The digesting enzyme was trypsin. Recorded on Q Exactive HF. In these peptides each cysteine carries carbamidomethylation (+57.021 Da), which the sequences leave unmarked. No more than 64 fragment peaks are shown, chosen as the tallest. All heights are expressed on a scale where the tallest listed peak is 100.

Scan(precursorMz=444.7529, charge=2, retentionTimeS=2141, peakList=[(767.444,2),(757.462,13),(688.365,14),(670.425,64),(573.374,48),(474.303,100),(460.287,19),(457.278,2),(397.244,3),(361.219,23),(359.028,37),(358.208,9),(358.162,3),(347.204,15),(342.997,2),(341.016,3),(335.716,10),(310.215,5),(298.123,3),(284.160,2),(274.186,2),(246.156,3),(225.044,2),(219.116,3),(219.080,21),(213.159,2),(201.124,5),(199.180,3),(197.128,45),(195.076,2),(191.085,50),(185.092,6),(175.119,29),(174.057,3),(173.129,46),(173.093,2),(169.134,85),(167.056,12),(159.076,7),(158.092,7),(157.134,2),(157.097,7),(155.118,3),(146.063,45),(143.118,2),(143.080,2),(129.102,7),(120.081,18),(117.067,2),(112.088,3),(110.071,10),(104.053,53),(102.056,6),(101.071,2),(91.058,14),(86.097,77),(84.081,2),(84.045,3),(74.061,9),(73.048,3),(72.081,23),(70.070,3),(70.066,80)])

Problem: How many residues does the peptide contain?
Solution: 8 residues.

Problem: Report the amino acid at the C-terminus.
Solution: R, that is, arginine.

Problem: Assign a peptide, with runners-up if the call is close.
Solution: MSPVLSVR
P(correct): 99%

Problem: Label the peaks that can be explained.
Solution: 175.119: y1+; 274.186: y2+; 361.219: y3+; 474.303: y4+; 573.374: y5+; 670.425: y6+; 335.716: y6++; 757.462: y7+; 219.080: b2+; 158.092: y1-NH3+; 457.278: y4-NH3+; 298.123: b3-H2O+; 191.085: a2+; 157.097: SP-CO internal; 169.134: PV-CO internal; 173.129: LS-CO internal; 185.092: SP internal; 197.128: PV internal; 201.124: LS internal; 213.159: VL internal; 284.160: SPV internal; 310.215: PVL internal; 397.244: SPVL internal; 70.066: imm. P; 72.081: imm. V; 86.097: imm. L/I; 104.053: imm. M; 112.088: imm. R-NH3

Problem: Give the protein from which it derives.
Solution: ABC transporter ATP-binding protein (NMQ05_07825, A0ACD4BAC0, Microbacterium maritypicum), residues 1 to 8 (shared; other genes: 2).

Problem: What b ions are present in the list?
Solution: b2.

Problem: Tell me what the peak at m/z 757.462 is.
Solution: The peak at m/z 757.462 is y7+: the last 7 residues (SPVLSVR), charge 1+.

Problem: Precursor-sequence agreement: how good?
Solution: The calculated m/z is 444.7522, so the error is +1.5 ppm.